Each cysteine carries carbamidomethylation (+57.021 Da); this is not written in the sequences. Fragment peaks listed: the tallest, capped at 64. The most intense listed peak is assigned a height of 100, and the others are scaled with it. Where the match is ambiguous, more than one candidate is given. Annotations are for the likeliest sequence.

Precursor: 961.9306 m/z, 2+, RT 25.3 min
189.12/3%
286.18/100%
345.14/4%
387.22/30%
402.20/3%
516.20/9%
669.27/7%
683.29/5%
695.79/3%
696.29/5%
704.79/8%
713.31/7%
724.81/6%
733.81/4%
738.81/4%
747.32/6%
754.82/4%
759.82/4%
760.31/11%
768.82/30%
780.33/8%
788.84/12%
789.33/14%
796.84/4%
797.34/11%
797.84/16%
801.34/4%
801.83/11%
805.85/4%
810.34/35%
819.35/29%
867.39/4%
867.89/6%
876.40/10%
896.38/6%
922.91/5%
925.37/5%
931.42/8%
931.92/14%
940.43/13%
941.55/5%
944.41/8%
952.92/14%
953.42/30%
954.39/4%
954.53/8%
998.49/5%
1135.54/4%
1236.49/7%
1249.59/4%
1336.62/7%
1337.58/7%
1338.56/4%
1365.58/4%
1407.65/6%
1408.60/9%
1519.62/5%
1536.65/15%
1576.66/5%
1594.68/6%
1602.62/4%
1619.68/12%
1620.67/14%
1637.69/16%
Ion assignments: 189.12 -> y2, 286.18 -> y3, 387.22 -> y4, 998.49 -> y10, 1135.54 -> y11, 1249.59 -> y12, 1336.62 -> y13, 1407.65 -> y14, 876.40 -> y17 2+, 516.20 -> b4, 925.37 -> b8, 1236.49 -> b11, 669.27 -> b12 2+, 704.79 -> b13 2+, 1536.65 -> b14, 768.82 -> b14 2+, 1637.69 -> b15, 819.35 -> b15 2+, 896.38 -> b17 2+, 867.39 -> y17-H2O 2+, 695.79 -> b13-H2O 2+, 696.29 -> b13-NH3 2+, 1519.62 -> b14-NH3, 759.82 -> b14-H2O 2+, 760.31 -> b14-NH3 2+, 1619.68 -> b15-H2O, 1620.67 -> b15-NH3, 810.34 -> b15-H2O 2+, 952.92 -> parent-H2O 2+, 953.42 -> parent-NH3 2+, 345.14 -> int(SQE), 402.20 -> int(TAQT), 867.89 -> y17-H2O 2+ isotope
Possible peptides:
1. (+43.01)-QSQEASNHSSHTAQTPGI - very strong, 99%
Modified residues: carbamylation on the N-terminus | Formula: C76H119N27O32 | Intensity explained: 67% | Bond coverage: 13 of 17 | Source protein: Large ribosomal subunit protein bL17m (MRPL17, Q9NRX2) | Position in protein: 158-175 | Taxon: Homo sapiens | Stretches of unproven order: S2-E4, S9-H11

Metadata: The sample analysed here came from Homo sapiens. Sample conditions: strain: BT-474; material: cultured breast cancer cells; extract: full proteome, hydrophilic strong anion exchange fractionation; fraction: 7. How were the ions fragmented? By HCD.